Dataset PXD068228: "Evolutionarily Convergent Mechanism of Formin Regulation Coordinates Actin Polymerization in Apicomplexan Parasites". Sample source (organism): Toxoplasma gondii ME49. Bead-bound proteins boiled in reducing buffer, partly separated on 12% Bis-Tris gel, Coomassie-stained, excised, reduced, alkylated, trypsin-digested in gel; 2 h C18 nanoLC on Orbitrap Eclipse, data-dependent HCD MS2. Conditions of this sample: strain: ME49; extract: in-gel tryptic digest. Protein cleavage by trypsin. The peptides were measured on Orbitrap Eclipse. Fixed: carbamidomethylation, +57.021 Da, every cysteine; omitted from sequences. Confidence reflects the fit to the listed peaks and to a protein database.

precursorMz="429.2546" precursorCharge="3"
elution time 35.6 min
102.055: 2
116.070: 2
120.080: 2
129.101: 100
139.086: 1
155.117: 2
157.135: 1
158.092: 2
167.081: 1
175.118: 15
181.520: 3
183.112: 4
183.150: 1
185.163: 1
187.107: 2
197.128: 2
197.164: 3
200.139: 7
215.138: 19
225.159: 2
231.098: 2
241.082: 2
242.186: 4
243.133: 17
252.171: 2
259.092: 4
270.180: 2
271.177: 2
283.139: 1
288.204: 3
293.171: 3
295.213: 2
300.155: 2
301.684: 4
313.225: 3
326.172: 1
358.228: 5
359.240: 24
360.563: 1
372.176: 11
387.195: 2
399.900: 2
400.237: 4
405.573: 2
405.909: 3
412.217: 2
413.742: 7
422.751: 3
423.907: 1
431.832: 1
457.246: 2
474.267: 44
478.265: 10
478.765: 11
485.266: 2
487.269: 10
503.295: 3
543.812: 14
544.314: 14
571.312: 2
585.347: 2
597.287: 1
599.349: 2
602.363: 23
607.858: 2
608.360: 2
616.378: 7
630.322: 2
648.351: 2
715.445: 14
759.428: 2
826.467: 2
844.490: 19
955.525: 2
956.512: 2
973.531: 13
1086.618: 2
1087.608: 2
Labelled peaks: 175.118 y1+ +R; 288.204 y2+ +L; 359.240 y3+ +A; 474.267 y4+ +D; 602.363 y5+ +K; 301.684 y5++; 715.445 y6+ +L; 358.228 y6++; 844.490 y7+ +E; 422.751 y7++; 973.531 y8+ +E; 487.269 y8++; 1086.618 y9+ +I; 543.812 y9++; 607.858 y10++ +K; 405.573 y10+++; 200.139 b2+ +AK; 313.225 b3+ +I; 571.312 b5+ +EE; 158.092 y1-NH3+; 271.177 y2-NH3+; 457.246 y4-NH3+; 293.171 y5-NH3++; 413.742 y7-H2O++; 955.525 y8-H2O+; 956.512 y8-NH3+; 478.265 y8-H2O++; 599.349 y10-NH3++; 183.112 b2-NH3+; 295.213 b3-H2O+; 215.138 int. IE-CO; 231.098 int. EE-CO; 241.082 int. EE-H2O; 242.186 int. KI; 243.133 int. IE; 259.092 int. EE; 300.155 int. DAL; 372.176 int. IEE; 102.055 immonium E; 478.765 y8-H2O++ isotope; 544.314 y9++ isotope; 608.360 y10++ isotope
Best hit: AKIEELKDALR (high)
Modifications: none; Chemical formula: C56H100N16O18; Calculated monoisotopic mass: 1284.7402 Da; Intensity explained: 66%; Bonds covered: 10 of 10; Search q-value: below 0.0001; Protein's organism: Toxoplasma gondii; Precursor neutral mass: 1284.742 Da; Order not shown by the fragments: none